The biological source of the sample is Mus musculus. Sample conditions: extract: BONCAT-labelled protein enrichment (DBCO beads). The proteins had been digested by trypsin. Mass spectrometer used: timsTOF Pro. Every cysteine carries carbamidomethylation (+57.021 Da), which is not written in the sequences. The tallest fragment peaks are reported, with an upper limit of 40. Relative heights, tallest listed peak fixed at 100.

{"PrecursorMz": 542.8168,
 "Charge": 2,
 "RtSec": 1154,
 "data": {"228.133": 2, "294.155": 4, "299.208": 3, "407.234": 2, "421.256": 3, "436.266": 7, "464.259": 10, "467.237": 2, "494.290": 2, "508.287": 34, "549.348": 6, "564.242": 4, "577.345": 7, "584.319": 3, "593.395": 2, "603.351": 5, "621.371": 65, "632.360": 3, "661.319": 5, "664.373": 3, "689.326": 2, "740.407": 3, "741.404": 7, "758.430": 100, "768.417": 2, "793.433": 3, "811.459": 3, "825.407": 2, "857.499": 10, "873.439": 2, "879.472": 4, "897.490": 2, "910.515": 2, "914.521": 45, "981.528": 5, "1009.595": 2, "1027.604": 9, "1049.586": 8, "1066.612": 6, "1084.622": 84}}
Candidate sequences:
* GLGVHLSFVR, 99%
Mods: none
Chemical formula: C50H81N15O12
Share of listed intensity explained: 86%
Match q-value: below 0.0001
Protein's organism: Mus musculus
Neutral mass: 1083.619 Da
Ion assignments: 228.133: b3; 294.155: int GVH; 421.256: y3; 436.266: a5; 464.259: b5; 508.287: y4; 549.348: a6; 577.345: b6; 621.371: y5; 664.373: b7; 741.404: y6-NH3; 758.430: y6; 793.433: b8-H2O; 857.499: y7; 897.490: y8-NH3; 910.515: b9; 914.521: y8; 1009.595: y9-H2O; 1027.604: y9; 1084.622: parent